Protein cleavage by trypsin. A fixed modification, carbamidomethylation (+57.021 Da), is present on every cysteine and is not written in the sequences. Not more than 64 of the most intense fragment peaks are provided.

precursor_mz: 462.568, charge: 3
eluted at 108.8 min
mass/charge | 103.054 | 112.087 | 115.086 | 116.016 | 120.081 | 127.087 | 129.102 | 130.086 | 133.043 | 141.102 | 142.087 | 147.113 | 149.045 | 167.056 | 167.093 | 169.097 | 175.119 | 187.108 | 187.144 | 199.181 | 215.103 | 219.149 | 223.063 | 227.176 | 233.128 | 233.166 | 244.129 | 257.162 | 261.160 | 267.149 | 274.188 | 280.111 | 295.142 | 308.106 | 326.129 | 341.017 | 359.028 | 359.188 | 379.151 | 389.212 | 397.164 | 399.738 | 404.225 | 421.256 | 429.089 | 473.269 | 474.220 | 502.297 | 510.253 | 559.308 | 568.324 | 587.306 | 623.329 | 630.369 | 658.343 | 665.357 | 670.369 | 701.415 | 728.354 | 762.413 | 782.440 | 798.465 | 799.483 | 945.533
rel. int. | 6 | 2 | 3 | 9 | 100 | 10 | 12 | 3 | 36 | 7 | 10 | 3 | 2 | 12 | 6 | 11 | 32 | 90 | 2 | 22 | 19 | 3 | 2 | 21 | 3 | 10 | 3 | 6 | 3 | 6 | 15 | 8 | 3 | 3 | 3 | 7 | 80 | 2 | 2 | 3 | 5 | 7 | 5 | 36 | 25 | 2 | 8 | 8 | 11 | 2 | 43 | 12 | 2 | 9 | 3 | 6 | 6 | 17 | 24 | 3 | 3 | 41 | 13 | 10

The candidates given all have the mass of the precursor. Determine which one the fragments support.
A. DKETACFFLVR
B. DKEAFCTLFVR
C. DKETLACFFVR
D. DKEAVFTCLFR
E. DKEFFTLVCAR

C, i.e. DKETLACFFVR. Count of matched b and y ions: 4 for A, 4 for B, 9 for C, 2 for D and 2 for E.

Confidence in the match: 0.99
Peak annotations:
  112.087 Imm-R-NH3
  120.081 Imm-F
  133.043 Imm-C(cam)
  175.119 y(1)
  244.129 b(2)
  257.162 y(2)-NH3
  274.188 y(2)
  404.225 y(3)-NH3
  421.256 y(3)
  474.220 b(4)
  559.308 a(5)
  568.324 y(4)
  587.306 b(5)
  658.343 b(6)
  728.354 y(5)